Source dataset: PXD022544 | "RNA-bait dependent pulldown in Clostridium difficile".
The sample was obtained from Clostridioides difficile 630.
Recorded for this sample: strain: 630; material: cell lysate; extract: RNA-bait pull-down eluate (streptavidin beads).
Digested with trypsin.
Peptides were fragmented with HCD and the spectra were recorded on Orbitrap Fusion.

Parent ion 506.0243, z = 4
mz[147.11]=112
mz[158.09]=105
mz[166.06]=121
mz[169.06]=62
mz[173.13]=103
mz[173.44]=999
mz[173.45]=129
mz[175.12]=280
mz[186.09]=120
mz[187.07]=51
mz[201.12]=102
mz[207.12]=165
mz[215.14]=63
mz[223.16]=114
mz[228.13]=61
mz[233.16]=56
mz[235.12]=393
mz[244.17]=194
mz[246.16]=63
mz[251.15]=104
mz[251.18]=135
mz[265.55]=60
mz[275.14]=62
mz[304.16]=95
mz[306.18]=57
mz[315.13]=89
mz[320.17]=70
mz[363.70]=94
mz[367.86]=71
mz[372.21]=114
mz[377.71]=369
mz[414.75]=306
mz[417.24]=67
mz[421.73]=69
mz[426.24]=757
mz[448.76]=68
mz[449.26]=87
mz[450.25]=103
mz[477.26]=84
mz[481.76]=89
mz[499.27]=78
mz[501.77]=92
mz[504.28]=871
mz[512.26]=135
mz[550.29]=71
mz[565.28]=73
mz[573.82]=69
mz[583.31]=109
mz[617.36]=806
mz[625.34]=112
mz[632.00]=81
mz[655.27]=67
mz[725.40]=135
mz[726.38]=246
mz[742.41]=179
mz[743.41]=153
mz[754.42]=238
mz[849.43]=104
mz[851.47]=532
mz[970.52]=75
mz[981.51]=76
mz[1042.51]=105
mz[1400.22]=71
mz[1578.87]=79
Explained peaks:
158.09  y1-17
173.13  int. SI-28
175.12  y1
186.09  int. NA
201.12  int. SI
207.12  int. PH-28
223.16  int. HI-28
228.13  int. IN
235.12  int. PH
251.15  int. HI
304.16  y2
315.13  int. NAE
320.17  b5-17(2+)
363.70  b6-17(2+)
372.21  b6(2+)
377.71  y6(2+)
417.24  y3
426.24  y7(2+)
477.26  b8-17(2+)
481.76  y8-18(2+)
504.28  y4
583.31  y10(2+)
617.36  y5
725.40  b6-18
726.38  b6-17
743.41  b6
754.42  y6
851.47  y7
Best match: KLREESINAEPHISIER (near certain, 99%)
Modified residues: none; Elemental formula: C86H145N27O29; Calculated mass: 2020.0702 Da; Mass error: -1.0 ppm; Share of listed intensity explained: 60%; Bonds covered: 9 of 16; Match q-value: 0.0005; Neutral mass: 2020.068 Da